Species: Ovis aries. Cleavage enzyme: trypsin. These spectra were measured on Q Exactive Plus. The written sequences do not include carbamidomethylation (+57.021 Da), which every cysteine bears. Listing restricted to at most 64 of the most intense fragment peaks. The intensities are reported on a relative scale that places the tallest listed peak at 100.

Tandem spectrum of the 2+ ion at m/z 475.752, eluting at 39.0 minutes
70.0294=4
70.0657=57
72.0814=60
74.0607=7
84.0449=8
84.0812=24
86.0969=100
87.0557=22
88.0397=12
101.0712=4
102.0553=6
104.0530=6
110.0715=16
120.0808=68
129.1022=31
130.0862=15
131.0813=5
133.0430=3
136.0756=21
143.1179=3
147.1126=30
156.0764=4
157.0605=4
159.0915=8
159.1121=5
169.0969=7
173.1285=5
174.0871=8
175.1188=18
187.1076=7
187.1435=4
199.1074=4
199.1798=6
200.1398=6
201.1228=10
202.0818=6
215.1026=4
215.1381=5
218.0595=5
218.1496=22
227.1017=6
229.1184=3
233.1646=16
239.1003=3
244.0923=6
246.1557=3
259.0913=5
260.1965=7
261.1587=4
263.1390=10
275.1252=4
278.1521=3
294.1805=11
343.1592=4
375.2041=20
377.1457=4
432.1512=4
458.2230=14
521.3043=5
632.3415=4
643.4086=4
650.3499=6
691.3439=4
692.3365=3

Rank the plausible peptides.
NSVENLFK
Probability: 99%

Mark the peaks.
m/z 72.0814: imm(V)
m/z 84.0449: imm(E-H2O)
m/z 84.0812: imm(K-NH3)
m/z 86.0969: imm(L/I)
m/z 87.0557: a1+
m/z 102.0553: imm(E)
m/z 120.0808: imm(F)
m/z 129.1022: y1-H2O+
m/z 130.0862: y1-NH3+
m/z 147.1126: y1+
m/z 159.1121: int. SV-CO
m/z 169.0969: int. SV-H2O
m/z 174.0871: a2+
m/z 187.1076: int. SV
m/z 201.1228: int. VE-CO
m/z 202.0818: b2+
m/z 229.1184: int. VE
m/z 244.0923: int. EN
m/z 261.1587: y4++
m/z 294.1805: y2+
m/z 343.1592: int. VEN
m/z 375.2041: int. NLF
m/z 521.3043: y4+
m/z 632.3415: y5-H2O+
m/z 650.3499: y5+

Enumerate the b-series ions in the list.
b2.

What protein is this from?
ODAD1 central coiled coil region domain-containing protein (JEQ12_007295, A0A836CV44), residues 445 to 452 (shared; other genes: 1).

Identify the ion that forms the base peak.
For m/z 86.0969, the assignment is imm(L/I): the immonium ion of leucine or isoleucine.